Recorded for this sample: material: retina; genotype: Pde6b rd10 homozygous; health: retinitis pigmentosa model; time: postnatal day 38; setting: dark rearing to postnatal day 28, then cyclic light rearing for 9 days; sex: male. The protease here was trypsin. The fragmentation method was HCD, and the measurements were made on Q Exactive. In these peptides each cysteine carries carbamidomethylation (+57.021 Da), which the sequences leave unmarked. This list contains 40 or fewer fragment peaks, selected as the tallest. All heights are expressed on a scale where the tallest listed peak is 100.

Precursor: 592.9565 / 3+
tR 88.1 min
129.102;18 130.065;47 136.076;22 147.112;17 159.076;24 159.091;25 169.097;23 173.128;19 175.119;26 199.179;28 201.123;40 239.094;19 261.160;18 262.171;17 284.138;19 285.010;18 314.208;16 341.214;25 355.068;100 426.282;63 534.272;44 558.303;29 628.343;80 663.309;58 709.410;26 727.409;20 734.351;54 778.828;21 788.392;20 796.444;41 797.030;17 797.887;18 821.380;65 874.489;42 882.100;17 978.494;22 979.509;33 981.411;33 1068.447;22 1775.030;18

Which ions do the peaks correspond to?
159.091 immonium W | 175.119 y1+ | 262.171 b5++ | 426.282 b4+ | 534.272 y4+ | 663.309 y5+ | 709.410 b6+ | 734.351 y6+ | 796.444 b7+ | 821.380 y7+ | 981.411 y8+ | 1068.447 y9+

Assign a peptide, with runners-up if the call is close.
1. VRGLPWSCSAEEVMR, 0.99

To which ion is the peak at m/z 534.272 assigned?
m/z 534.272 is y4+: the last 4 residues (EVMR), charge 1+.

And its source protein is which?
Heterogeneous nuclear ribonucleoprotein H2 (Hnrnph2, P70333), residues 15 to 29.